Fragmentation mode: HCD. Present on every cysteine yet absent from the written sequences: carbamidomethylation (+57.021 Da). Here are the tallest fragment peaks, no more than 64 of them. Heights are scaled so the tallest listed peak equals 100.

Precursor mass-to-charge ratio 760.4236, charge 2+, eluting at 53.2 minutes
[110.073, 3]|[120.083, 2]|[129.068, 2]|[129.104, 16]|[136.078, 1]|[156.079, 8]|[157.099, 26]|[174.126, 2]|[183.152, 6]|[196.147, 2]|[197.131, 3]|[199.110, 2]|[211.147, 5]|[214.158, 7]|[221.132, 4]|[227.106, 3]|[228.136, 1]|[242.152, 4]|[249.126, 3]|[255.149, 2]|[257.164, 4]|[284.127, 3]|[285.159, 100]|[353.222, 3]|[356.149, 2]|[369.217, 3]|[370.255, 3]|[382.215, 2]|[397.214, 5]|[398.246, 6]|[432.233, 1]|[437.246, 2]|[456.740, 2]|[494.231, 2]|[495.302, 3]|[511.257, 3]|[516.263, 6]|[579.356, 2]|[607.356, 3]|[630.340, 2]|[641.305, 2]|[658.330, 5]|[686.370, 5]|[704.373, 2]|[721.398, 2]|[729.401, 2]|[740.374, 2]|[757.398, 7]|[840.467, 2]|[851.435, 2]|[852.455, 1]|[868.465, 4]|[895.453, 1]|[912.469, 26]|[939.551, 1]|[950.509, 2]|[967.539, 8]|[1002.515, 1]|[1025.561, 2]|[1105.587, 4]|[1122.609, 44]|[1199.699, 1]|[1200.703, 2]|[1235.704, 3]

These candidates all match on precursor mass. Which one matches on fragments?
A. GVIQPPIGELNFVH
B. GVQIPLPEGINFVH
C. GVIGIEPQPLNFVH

B, i.e. GVQIPLPEGINFVH.

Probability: 99%
Explained peaks: 110.073 -> immonium H; 120.083 -> immonium F; 129.104 -> a2; 156.079 -> y1; 157.099 -> b2; 183.152 -> int IP-CO; 199.110 -> int PE-CO; 211.147 -> int IP; 214.158 -> int QI-CO; 227.106 -> int PE; 228.136 -> int VQ; 242.152 -> int QI; 255.149 -> y2; 257.164 -> a3; 284.127 -> int PEG; 285.159 -> b3; 397.214 -> int LPEG; 398.246 -> b4; 432.233 -> int GINF; 437.246 -> int PLPE; 456.740 -> y8(2+); 495.302 -> b5; 511.257 -> int PEGIN; 516.263 -> y4; 607.356 -> int PLPEGI; 658.330 -> int PEGINF; 686.370 -> y6; 912.469 -> y8; 1025.561 -> y9; 1105.587 -> y10-NH3; 1122.609 -> y10; 1235.704 -> y11